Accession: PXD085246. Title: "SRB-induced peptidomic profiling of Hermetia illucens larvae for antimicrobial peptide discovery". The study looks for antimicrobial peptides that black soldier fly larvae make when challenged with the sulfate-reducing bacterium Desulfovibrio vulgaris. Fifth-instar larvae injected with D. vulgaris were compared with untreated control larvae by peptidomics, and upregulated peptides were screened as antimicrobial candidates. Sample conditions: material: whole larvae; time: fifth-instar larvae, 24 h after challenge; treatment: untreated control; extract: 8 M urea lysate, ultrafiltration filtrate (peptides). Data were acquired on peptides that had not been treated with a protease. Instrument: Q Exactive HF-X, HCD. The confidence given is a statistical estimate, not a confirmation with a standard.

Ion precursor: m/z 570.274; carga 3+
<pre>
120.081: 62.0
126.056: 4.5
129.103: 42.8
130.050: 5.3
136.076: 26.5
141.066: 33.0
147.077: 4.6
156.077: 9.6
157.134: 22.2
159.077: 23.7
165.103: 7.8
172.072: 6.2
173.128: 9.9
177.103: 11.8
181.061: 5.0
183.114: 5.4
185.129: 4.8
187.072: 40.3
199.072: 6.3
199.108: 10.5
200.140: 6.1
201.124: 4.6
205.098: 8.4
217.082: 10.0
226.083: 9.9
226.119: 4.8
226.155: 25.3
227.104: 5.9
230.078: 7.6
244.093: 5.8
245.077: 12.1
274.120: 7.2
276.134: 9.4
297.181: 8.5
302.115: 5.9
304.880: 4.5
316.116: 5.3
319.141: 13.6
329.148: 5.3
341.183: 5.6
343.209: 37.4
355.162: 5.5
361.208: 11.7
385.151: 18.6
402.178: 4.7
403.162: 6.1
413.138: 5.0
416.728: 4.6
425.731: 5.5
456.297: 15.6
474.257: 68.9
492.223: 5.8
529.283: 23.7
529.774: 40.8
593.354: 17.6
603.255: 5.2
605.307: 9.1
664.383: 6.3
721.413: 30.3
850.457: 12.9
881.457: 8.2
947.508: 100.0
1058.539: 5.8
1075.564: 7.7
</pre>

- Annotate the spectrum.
  343.209: y3, 456.297: y4, 593.354: y5, 297.181: y5 2+, 664.383: y6, 721.413: y7, 361.208: y7 2+, 850.457: y8, 425.731: y8 2+, 947.508: y9, 474.257: y9 2+, 1075.564: y10, 187.072: b2, 316.116: b3, 416.728: y8-H2O 2+, 1058.539: y10-NH3, 529.283: y10-H2O 2+, 529.774: y10-NH3 2+, 413.138: b4-NH3, 159.077: a2, 172.072: NG internal, 177.103: GF-CO internal, 199.108: PE-CO internal, 205.098: GF internal, 217.082: DE-CO internal, 226.083: EN-H2O internal, 226.119: QP internal, 227.104: PE internal, 244.093: EN internal, 245.077: DE internal, 276.134: FQ internal, 319.141: NGF internal, 355.162: QPE internal, 492.223: PEGAH internal, 605.307: PEGAHL internal, 120.081: imm(F)

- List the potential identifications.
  {"ADENGFQPEGAHLPRA": 0.99}

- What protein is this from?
  Uncharacterized protein (HERILL_LOCUS6159, A0A7R8UM20), residues 90 to 105; it is shared, with other genes numbering 2.

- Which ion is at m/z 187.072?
  m/z 187.072: b2, the first 2 residues (AD), charge 1+.

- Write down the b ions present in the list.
  b2 and b3.

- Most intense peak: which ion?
  Assignment for m/z 947.508: y9, i.e. the last 9 residues (PEGAHLPRA), charge 1+.